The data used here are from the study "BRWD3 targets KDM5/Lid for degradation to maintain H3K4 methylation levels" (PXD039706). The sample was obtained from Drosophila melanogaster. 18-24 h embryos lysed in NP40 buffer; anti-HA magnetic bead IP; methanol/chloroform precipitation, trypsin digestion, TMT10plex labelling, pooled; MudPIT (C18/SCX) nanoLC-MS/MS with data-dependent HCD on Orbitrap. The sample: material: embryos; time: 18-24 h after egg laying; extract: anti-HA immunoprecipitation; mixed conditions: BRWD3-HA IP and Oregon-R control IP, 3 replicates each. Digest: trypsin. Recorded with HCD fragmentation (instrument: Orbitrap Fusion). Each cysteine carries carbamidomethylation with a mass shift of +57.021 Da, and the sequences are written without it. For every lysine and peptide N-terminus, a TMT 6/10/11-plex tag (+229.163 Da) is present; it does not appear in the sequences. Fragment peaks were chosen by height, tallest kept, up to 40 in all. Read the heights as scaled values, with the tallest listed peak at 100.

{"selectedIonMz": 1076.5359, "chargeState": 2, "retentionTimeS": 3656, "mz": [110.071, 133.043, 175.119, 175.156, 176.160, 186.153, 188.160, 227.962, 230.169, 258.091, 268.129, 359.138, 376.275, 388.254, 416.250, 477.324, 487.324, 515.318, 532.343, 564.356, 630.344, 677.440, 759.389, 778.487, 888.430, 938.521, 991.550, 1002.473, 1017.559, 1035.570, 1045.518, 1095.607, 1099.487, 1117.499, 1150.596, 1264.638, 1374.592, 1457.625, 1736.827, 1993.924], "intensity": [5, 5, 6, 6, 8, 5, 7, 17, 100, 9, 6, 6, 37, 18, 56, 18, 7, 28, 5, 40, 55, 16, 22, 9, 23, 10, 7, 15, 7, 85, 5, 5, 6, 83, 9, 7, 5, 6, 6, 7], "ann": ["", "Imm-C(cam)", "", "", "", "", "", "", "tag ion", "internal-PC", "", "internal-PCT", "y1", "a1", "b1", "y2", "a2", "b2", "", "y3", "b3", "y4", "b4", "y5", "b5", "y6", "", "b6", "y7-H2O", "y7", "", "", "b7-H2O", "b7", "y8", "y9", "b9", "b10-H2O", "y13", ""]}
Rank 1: WVDEENDPCTISTK
Confidence: very high
Error: +0.6 ppm | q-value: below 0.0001 | Protein: Atypical protein kinase C (aPKC, A1Z9X0) | Species: Drosophila melanogaster | Stretches of unproven order: none